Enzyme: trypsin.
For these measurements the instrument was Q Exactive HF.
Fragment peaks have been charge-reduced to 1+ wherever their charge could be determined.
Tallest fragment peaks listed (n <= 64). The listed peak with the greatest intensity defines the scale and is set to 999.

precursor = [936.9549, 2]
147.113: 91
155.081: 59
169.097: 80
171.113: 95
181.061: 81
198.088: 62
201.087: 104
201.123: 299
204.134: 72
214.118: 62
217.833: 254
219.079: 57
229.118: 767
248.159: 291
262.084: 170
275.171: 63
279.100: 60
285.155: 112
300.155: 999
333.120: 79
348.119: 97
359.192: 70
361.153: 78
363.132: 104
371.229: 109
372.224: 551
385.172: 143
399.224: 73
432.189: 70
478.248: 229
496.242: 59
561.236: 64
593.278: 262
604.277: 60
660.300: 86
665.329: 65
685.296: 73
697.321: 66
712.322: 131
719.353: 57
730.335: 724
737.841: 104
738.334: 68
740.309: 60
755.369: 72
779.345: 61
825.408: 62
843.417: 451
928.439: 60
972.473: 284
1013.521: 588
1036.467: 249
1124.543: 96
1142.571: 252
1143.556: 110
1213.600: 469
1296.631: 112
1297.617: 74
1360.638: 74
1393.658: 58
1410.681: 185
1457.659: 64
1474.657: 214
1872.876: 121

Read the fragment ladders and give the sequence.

The precursor ion at m/z 936.9549 carries charge 2+, so its neutral mass is 1871.895 Da.

Take water plus a proton (19.018) as the start and read the y series from the C-terminus:
y1 147.113: +128.095 = K
y2 248.159: +101.046 = T
y4 478.248: +230.089 = a gap that fits E + T, or M + V (order open)
y5 593.278: +115.030 = D
y6 730.335: +137.057 = H
y7 843.417: +113.082 = L/I
y9 1013.521: +170.104 = a gap that fits A + V, or G + L/I (order open)
y10 1142.571: +129.050 = E
y11 1213.600: +71.029 = A
y12 1360.638: +147.038 = M(+15.99)
Delta (MH+ - last y): 512.26 = an open gap

b ladder, read from the N-terminal end, beginning with a proton (1.007):
b2 229.118: +228.111 = a gap that fits D + L/I, or E + V, or M + P (order open)
b3 300.155: +71.037 = A
b4 399.224: +99.069 = V
b6 660.300: +261.076 = a gap that fits M(+15.99) + N (order open)
b? 1143.556: +483.256 = an open gap

Given the precursor mass, the b ion at 399.224 and the y ion at 1360.638 break bonds that are 114.05 apart: N

That gives (228.111 Da)AVNM[Oxidation]AE(170.104 Da)LHD(230.089 Da)TK; these steps do not settle the rest. L = Leu or Ile.

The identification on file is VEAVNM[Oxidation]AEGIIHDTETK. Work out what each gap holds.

228.111 = VE (calculated 228.111)
170.104 = GI (calculated 170.106)
230.089 = TE (calculated 230.090)
Peptide mass: 1871.893 Da (calculated).

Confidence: secure
Interpreted peaks: y(1) (147.113) | int(AV) (171.113) | int(EA) (201.087) | a(2) (201.123) | int(VN) (214.118) | int(M[Oxidation]A) (219.079) | b(2) (229.118) | y(2) (248.159) | int(NM[Oxidation]) (262.084) | int(AVN) (285.155) | b(3) (300.155) | int(NM[Oxidation]A) (333.120) | int(M[Oxidation]AE) (348.119) | y(3)-H2O (359.192) | int(VNM[Oxidation]) (361.153) | a(4) (371.229) | b(4) (399.224) | int(AVNM[Oxidation]) (432.189) | y(4) (478.248) | b(5)-NH3 (496.242) | y(5) (593.278) | b(6) (660.300) | y(6)-H2O (712.322) | y(6) (730.335) | y(13)++ (737.841) | y(7)-H2O (825.408) | y(7) (843.417) | precursor-NH3++ (928.439) | y(9) (1013.521) | y(10)-H2O (1124.543) | y(10) (1142.571) | b(11) (1143.556) | y(11) (1213.600) | y(12)-CH4SO (1296.631) | y(12) (1360.638) | y(13)-CH4SO (1410.681) | y(13)-NH3 (1457.659)